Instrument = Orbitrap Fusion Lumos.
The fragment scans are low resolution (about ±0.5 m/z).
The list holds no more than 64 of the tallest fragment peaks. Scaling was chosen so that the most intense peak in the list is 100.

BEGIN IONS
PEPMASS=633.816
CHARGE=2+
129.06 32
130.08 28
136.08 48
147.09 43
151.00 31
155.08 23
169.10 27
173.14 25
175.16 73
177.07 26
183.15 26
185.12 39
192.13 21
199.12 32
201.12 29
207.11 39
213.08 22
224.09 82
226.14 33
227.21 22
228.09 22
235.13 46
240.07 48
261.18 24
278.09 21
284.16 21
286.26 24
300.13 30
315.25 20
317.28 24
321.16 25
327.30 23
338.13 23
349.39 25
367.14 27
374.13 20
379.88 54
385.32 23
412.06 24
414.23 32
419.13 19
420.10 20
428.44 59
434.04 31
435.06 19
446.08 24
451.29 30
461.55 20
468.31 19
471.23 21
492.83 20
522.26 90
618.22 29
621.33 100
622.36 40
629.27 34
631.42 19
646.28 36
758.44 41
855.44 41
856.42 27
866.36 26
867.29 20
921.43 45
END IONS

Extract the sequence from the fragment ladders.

The precursor appears at m/z 633.816 with charge 2+; its neutral mass is 1265.617 Da.

Here is the y series, read from the C-terminus and starting from water plus a proton (19.018):
y1 175.16: +156.14 = R
y2 338.13: +162.97 = Y
y3 451.29: +113.16 = L/I
y4 522.26: +70.97 = A
y5 621.33: +99.07 = V
y6 758.44: +137.11 = H
y7 855.44: +97.00 = P
Subtract the last y ion from the whole peptide (MH+): 411.18 = a stretch that the mass alone does not identify

The b series goes from the N-terminus, and its starting value is a proton (1.007):
b ion 183.15: +182.14 = a stretch that the mass alone does not identify
b ion 412.06: +228.91 = a gap that may be D + N, or K/Q + T (this step gives no order)
b ion 646.28: +234.22 = a stretch that the mass alone does not identify

Putting the steps together: <gap 182.14><gap 228.91>PHVALYR. This is not a full sequence. L stands for leucine or isoleucine, which have the same mass.

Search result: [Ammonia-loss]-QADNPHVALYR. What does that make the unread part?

[Ammonia-loss]-QA weighs 182.069, for the gap of 182.14.
DN weighs 229.070, for the gap of 228.91.
The whole peptide comes to 1265.615 Da, against 1265.617 measured.

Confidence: 0.99
Labelled peaks:
ion	m/z
Imm-Y	136.08
a2	155.08
y1	175.16
b2	183.15
y2-NH3	321.16
y2	338.13
y6++	379.88
b4	412.06
y7++	428.44
y3	451.29
y4	522.26
a6	618.22
y5	621.33
y5 M+1	622.36
b6	646.28
y6	758.44
y7	855.44
y7 M+1	856.42